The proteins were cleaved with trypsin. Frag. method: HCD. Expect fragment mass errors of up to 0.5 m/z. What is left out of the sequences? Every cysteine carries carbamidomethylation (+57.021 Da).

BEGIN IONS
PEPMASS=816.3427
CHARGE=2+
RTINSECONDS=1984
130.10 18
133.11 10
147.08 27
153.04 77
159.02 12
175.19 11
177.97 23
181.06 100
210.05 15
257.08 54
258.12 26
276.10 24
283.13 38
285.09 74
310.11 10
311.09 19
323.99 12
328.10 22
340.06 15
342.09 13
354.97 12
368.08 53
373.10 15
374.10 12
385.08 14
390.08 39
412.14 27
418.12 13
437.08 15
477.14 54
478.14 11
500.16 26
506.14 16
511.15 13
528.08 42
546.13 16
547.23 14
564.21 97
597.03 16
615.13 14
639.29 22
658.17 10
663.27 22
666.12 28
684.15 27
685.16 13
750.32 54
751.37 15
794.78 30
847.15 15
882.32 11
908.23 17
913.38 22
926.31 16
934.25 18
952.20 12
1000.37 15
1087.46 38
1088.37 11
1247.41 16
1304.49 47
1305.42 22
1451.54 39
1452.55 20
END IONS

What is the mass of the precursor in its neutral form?
The neutral mass is 1630.671 Da, from (m/z − 1.00728) × 2.

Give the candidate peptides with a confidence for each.
[+43.0058]-HFGCSSYSVSSNEK
Reliability: 0.90

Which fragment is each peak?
{"y1+": 147.08, "y2+": 276.10, "y3+": 390.08, "y4+": 477.14, "y5+": 564.21, "y6+": 663.27, "y7+": 750.32, "y8+": 913.38, "y9+": 1000.37, "y10+": 1087.46, "y11+": 1247.41, "y12+": 1304.49, "y13+": 1451.54, "b1+": 181.06, "b2+": 328.10, "b3+": 385.08, "b7+": 882.32, "y3-NH3+": 373.10, "y5-H2O+": 546.13, "b2-H2O+": 310.11, "b2-NH3+": 311.09, "a1+": 153.04, "y4+ isotope": 478.14, "y7+ isotope": 751.37, "y10+ isotope": 1088.37, "y12+ isotope": 1305.42, "y13+ isotope": 1452.55}

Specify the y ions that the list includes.
y1, y2, y3, y4, y5, y6, y7, y8, y9, y10, y11, y12 and y13.

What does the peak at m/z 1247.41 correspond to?
The identity of the m/z 1247.41 peak is y11+: the last 11 residues (CSSYSVSSNEK), charge 1+.